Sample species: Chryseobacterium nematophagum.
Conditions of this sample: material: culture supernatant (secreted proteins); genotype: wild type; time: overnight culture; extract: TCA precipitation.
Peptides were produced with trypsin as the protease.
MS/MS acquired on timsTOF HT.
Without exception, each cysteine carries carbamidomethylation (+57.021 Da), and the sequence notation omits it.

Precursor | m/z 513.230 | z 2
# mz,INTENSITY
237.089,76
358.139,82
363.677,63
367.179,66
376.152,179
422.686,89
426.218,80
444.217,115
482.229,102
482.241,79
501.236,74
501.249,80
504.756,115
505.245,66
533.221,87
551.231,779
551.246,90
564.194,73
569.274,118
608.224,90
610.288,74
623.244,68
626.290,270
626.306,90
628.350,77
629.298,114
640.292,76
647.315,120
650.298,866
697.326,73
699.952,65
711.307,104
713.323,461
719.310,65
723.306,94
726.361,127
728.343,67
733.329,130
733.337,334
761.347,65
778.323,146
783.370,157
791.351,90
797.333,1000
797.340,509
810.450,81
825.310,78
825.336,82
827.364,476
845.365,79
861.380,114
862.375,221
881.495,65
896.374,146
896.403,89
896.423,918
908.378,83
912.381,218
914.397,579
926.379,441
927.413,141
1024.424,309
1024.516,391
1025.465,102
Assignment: VEM(ox)VSDDSK
Match probability: 99%
Modifications: oxidation on M3
Molecular formula: C40H68N10O19S
Explained intensity: 32%
Neutral mass: 1024.445 Da
Order not shown by the fragments: S5-K9
Annotation: 358.14 -> b3-H2O, 376.15 -> b3, 533.22 -> y5-H2O, 551.23 -> y5, 650.30 -> y6, 733.34 -> y7-CH4SO, 797.33 -> y7, 862.38 -> y8-CH4SO, 926.38 -> y8